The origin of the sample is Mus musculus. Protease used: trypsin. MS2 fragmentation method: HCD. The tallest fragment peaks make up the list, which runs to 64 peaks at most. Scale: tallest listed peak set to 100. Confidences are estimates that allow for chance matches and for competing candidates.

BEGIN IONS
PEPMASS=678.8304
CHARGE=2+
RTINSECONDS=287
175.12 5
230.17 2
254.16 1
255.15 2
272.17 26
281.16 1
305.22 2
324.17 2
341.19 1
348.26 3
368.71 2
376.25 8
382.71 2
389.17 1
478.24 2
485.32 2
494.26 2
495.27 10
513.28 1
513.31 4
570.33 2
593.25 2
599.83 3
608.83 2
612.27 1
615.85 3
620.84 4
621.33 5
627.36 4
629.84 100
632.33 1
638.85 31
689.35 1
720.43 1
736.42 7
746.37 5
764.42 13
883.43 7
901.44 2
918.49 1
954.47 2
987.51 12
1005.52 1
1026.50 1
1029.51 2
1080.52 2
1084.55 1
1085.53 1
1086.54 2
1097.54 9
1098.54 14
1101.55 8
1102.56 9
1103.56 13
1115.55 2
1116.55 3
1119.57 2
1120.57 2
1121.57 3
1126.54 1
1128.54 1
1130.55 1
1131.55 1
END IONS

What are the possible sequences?
(+304.21)-AHGGHPGS(+79.97)PR
Confidence: 99%

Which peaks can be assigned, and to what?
[(175.12, "y1+"), (254.16, "y2-H2O+"), (255.15, "y2-NH3+"), (272.17, "y2+"), (305.22, "cleaved tag"), (341.19, "y3-H3PO4+"), (348.26, "a1+"), (376.25, "b1+"), (382.71, "b5++"), (389.17, "HGGH internal"), (485.32, "a2+"), (494.26, "b8-H3PO4++"), (495.27, "y5-H3PO4+"), (513.31, "b2+"), (570.33, "b3+"), (593.25, "y5+"), (627.36, "b4+"), (629.84, "precursor-H3PO4++"), (632.33, "y6-H3PO4+"), (689.35, "y7-H3PO4+"), (736.42, "a5+"), (746.37, "y8-H3PO4+"), (764.42, "b5+"), (883.43, "y9-H3PO4+"), (918.49, "b7+"), (987.51, "b8-H3PO4+")]

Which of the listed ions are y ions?
y1, y2 and y5.